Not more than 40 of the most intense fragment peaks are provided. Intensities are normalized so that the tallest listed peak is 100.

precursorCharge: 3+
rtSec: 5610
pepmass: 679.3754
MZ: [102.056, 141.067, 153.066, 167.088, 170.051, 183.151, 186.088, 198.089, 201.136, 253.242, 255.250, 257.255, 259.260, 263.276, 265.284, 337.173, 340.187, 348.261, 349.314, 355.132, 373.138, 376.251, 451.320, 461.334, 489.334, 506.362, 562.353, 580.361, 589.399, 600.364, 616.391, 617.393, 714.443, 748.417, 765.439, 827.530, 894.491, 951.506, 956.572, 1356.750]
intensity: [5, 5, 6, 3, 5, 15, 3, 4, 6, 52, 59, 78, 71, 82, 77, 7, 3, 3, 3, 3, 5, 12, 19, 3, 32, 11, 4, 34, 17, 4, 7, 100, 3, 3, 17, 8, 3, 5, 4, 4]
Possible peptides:
- [+304.2071]-ALQPLEEGEGQEK[+304.2071], 0.99
Mods: a TMTpro tag on the N-terminus and a TMTpro tag on K13
Elemental formula: C76[13C]14H148N18[15N]4O30
Precursor error: -1.9 ppm
Share of listed intensity explained: 35%
Bonds covered: 11 of 12
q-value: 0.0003
Neutral mass: 2035.104 Da
Fragment annotation: imm. E (102.056) | internal-PLE (340.187) | internal-EGEG (373.138) | b1 (376.251) | y1 (451.320) | b2 (489.334) | y2-18 (562.353) | y2 (580.361) | a3 (589.399) | b3-17 (600.364) | b3 (617.393) | b4 (714.443) | y4-17 (748.417) | y4 (765.439) | b5 (827.530) | y5 (894.491) | y6 (951.506) | b6 (956.572)

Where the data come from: organism=Cricetulus griseus. Recorded for this sample: run type: fraction series; strain: CHO-K1 GS; material: cells; extract: tryptic peptides, high pH reversed-phase fraction; fraction: fraction 1. Protein cleavage by trypsin. Analysis was carried out on timsTOF Pro.